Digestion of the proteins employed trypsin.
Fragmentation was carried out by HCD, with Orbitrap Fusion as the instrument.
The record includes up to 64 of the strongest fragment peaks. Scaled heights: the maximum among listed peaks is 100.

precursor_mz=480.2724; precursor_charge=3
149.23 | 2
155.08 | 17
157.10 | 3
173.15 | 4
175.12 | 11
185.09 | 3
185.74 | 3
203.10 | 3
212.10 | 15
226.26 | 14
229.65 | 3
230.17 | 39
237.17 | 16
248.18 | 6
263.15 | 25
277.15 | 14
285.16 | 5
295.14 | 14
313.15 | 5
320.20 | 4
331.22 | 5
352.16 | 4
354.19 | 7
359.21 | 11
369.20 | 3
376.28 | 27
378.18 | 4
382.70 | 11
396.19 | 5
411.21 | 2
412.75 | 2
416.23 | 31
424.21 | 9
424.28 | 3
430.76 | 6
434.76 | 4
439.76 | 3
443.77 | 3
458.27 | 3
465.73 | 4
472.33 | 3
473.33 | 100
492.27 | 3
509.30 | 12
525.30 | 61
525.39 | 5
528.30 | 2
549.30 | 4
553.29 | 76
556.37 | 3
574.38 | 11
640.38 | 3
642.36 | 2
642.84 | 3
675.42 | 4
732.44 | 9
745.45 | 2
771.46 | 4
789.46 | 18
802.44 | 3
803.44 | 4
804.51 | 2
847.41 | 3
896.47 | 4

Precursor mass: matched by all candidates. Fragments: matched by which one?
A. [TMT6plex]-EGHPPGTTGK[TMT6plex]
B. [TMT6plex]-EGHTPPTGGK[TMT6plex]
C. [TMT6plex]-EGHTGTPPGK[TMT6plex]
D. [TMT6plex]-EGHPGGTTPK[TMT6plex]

Candidate D.

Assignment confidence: 0.99
Peak labels: 155.08 [internal PG]; 185.09 [internal TT-18]; 203.10 [internal TT]; 212.10 [internal PGG]; 230.17 [cleaved tag]; 237.17 [y2^2+]; 277.15 [b3^2+]; 313.15 [internal PGGT]; 331.22 [a1]; 354.19 [b5^2+]; 359.21 [b1]; 376.28 [y1]; 382.70 [b6^2+]; 416.23 [b2]; 424.21 [b7-18^2+]; 434.76 [y7-18^2+]; 443.77 [y7^2+]; 473.33 [y2]; 525.30 [a3]; 553.29 [b3]; 556.37 [y3-18]; 574.38 [y3]; 675.42 [y4]; 732.44 [y5]; 771.46 [y6-18]; 789.46 [y6]; 847.41 [b7-18]